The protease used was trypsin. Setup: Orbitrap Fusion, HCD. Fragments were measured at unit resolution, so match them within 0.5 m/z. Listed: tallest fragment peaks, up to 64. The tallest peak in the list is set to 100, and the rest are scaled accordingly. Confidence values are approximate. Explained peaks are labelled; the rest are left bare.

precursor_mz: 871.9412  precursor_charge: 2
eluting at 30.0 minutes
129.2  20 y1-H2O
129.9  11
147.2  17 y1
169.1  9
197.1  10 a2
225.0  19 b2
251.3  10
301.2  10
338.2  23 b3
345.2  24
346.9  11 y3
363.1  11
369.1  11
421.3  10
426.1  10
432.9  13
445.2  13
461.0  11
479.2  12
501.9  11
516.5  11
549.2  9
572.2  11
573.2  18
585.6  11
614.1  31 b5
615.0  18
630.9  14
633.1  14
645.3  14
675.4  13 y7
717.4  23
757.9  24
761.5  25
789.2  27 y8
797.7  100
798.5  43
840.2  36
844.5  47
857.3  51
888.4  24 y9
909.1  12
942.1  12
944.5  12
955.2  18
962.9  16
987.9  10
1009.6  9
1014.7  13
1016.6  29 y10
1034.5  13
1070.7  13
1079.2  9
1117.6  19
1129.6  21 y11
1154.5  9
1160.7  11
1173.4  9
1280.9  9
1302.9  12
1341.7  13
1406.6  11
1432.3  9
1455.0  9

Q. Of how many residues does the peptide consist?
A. Number of residues: 16.

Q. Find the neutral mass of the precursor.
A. 1741.868 Da [(m/z − 1.00728) × 2].

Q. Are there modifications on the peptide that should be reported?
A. Reportable modification: yes; oxidation on M4.

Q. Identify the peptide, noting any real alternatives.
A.
  SHLM[Oxidation]EIQVNGGTIAEK - 0.99